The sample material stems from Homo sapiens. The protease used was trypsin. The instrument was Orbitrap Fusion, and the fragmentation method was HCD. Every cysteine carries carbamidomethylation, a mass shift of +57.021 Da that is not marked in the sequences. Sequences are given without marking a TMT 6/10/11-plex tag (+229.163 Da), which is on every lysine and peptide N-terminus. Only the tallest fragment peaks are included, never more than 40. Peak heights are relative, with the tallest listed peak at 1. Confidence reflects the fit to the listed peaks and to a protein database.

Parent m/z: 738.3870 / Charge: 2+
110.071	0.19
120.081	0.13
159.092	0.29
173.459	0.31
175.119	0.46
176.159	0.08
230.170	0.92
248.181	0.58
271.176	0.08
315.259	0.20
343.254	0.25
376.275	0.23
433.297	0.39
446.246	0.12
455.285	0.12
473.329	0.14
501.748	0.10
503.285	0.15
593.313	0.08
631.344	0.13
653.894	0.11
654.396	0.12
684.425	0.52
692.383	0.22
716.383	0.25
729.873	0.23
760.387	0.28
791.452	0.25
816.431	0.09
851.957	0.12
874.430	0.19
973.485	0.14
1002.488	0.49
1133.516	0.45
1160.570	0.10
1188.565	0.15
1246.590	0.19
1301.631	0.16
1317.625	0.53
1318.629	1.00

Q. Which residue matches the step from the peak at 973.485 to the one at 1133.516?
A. Observed 160.031, residue mass 160.031, matched to cysteine (C) with carbamidomethylation.

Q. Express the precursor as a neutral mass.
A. Using (m/z − 1.00728) × 2, the mass is 1474.759 Da.

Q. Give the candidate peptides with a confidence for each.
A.
- LCQENQWLR, 0.99

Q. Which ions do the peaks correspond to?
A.
175.119  y1
716.383  y5
973.485  y7
1133.516  y8
343.254  b1
503.285  b2
631.344  b3
760.387  b4
874.430  b5
1002.488  b6
1188.565  b7
271.176  y2-NH3
315.259  a1
1160.570  a7
729.873  prec-NH3++
159.092  imm. W
230.170  intact tag

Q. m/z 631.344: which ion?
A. Identity of m/z 631.344: b3 - the first 3 residues (LCQ), charge 1+.

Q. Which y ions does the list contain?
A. y1, y5, y7 and y8.